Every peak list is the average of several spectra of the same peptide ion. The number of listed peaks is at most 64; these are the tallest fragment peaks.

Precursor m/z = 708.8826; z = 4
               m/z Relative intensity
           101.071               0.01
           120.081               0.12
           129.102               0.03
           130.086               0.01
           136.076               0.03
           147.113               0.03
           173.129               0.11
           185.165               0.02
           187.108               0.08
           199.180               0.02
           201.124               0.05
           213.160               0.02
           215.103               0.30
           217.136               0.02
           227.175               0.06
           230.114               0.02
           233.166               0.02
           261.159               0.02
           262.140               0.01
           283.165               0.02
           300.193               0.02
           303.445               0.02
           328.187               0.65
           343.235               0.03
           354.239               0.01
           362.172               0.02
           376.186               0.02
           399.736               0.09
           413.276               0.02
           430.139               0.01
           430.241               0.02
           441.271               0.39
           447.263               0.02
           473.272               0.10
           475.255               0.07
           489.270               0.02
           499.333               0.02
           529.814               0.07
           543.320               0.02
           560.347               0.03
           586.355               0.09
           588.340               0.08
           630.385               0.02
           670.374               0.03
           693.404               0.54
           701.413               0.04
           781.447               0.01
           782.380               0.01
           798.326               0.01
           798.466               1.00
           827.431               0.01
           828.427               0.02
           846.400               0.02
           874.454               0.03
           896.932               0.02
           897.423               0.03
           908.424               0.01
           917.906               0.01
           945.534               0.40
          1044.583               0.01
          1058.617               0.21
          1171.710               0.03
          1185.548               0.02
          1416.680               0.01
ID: MVM[Oxidation]LFTNSHTIRDVILFPAMRPVK
Match confidence: 0.45
Other candidates: M[Oxidation]VMLFTNSHTIRDVILFPAMRPVK [0.40]
The site of the modification is ambiguous.
Source protein: Lysine--tRNA ligase (lysS, P0A8N3)
Location: 482-505
Assignments, assuming the first: 147.113 -> y1, 343.235 -> y3, 499.333 -> y4, 701.413 -> y6, 798.466 -> y7, 399.736 -> y7++, 945.534 -> y8, 473.272 -> y8++, 1058.617 -> y9, 529.814 -> y9++, 1171.710 -> y10, 586.355 -> y10++, 693.404 -> y12++, 129.102 -> y1-H2O, 130.086 -> y1-NH3, 185.165 -> internal VI-CO, 187.108 -> internal DV-CO, 199.180 -> internal IL-CO, 213.160 -> internal VI, 215.103 -> internal DV, 227.175 -> internal IL, 233.166 -> internal LF-CO, 261.159 -> internal LF, 328.187 -> internal DVI, 441.271 -> internal DVIL, 120.081 -> imm(F)

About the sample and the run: Sample: Escherichia coli. Ion dissociation was performed by HCD.